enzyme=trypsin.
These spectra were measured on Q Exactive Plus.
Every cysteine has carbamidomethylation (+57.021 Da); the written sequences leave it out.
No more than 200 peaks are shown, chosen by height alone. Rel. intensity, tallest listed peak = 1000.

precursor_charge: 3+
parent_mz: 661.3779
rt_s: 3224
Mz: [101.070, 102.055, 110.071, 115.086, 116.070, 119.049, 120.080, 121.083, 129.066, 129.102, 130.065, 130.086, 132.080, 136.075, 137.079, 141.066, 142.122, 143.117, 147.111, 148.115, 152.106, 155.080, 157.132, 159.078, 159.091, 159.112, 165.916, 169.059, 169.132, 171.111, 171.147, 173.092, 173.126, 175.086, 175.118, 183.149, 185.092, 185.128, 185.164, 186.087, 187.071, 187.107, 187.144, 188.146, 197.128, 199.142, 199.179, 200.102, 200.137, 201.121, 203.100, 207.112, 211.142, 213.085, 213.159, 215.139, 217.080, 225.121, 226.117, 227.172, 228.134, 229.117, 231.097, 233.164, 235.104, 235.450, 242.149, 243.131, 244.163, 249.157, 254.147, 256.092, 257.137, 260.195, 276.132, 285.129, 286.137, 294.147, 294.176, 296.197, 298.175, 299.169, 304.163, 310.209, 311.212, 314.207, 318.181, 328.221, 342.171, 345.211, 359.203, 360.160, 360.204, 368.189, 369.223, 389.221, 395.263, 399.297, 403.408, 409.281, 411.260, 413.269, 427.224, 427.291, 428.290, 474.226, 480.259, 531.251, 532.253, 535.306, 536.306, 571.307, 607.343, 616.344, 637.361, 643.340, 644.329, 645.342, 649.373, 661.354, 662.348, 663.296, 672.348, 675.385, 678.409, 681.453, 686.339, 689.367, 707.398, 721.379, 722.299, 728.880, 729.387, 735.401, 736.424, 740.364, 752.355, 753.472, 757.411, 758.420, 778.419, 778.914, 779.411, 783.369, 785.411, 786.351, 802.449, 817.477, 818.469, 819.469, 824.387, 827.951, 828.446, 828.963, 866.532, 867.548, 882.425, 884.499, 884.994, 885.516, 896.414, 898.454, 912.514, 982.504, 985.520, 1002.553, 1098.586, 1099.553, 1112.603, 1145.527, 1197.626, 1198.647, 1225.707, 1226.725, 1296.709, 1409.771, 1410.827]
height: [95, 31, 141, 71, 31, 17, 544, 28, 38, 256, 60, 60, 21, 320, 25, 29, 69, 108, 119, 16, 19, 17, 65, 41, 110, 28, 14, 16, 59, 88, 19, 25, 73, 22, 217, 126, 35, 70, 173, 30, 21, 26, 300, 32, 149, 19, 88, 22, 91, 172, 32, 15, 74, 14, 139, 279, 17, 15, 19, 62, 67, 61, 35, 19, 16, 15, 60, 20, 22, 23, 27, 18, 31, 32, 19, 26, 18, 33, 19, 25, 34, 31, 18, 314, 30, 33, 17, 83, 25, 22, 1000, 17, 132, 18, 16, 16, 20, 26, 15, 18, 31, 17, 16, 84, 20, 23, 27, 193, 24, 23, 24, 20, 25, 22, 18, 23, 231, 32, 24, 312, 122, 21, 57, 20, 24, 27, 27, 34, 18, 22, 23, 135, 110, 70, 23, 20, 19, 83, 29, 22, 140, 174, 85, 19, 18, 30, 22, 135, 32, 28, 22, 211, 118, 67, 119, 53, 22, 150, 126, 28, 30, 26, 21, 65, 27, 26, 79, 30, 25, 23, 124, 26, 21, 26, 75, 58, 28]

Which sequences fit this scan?
LTIVVISDRDLLLGDPSR
Est. probability: 99%

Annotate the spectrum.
[(175.118, "y1"), (187.144, "a2"), (188.146, "a2 isotope"), (197.128, "b2-H2O"), (215.139, "b2"), (286.137, "internal LGD"), (296.197, "internal TIV-H2O"), (310.209, "b3-H2O"), (311.212, "b3-H2O isotope"), (314.207, "internal TIV"), (328.221, "b3"), (342.171, "y3-NH3"), (359.203, "y3"), (360.204, "y3 isotope"), (399.297, "a4"), (409.281, "b4-H2O"), (427.291, "b4"), (474.226, "y4"), (531.251, "y5"), (532.253, "y5 isotope"), (571.307, "y10++"), (644.329, "y6"), (672.348, "y12++"), (728.880, "y13++"), (729.387, "y13++ isotope"), (757.411, "y7"), (758.420, "y7 isotope"), (778.419, "y14++"), (778.914, "y14++ isotope"), (779.411, "y14++ 2nd isotope"), (827.951, "y15++"), (828.446, "y15++ isotope"), (884.499, "y16++"), (884.994, "y16++ isotope"), (985.520, "y9"), (1225.707, "b11")]

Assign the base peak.
At m/z 359.203: y3, corresponding to the last 3 residues (PSR), charge 1+.

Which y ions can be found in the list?
y1, y3, y4, y5, y6, y7, y9, y10, y12, y13, y14, y15 and y16.